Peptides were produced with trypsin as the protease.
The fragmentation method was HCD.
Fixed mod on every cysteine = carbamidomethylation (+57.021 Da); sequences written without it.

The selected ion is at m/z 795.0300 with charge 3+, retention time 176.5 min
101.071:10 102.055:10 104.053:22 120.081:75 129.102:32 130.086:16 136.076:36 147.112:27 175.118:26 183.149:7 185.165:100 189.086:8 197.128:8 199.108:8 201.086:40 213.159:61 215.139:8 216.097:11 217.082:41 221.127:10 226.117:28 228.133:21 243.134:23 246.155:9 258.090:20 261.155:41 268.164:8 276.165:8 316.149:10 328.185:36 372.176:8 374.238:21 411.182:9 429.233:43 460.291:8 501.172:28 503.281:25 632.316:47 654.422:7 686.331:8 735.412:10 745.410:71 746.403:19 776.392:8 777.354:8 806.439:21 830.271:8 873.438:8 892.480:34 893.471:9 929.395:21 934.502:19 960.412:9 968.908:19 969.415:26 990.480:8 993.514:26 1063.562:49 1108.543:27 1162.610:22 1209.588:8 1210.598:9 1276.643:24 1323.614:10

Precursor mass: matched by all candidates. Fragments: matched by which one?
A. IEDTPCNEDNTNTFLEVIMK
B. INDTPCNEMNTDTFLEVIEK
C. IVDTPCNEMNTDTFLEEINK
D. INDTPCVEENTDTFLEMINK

It's C: IVDTPCNEMNTDTFLEEINK. Ion matches (b and y): 2 for A, 2 for B, 15 for C and 5 for D.

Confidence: confident
Peak assignments: 102.055 [imm. E] | 104.053 [imm. M] | 120.081 [imm. F] | 129.102 [y1-H2O] | 130.086 [y1-NH3] | 147.112 [y1] | 185.165 [a2] | 189.086 [internal-DT-CO] | 199.108 [internal-TP] | 213.159 [b2] | 215.139 [internal-LE-CO] | 216.097 [internal-NT] | 217.082 [internal-DT] | 228.133 [internal-IN] | 243.134 [internal-LE] | 258.090 [internal-PC] | 261.155 [y2] | 316.149 [internal-VDT] | 328.185 [b3] | 372.176 [internal-LEE] | 374.238 [y3] | 429.233 [b4] | 501.172 [internal-PCNE] | 503.281 [y4] | 632.316 [y5] | 686.331 [b6] | 745.410 [y6] | 892.480 [y7] | 929.395 [b8] | 968.908 [y16-H2O^2+] | 969.415 [y16-NH3^2+] | 993.514 [y8] | 1108.543 [y9] | 1209.588 [y10] | 1210.598 [y10 isotope]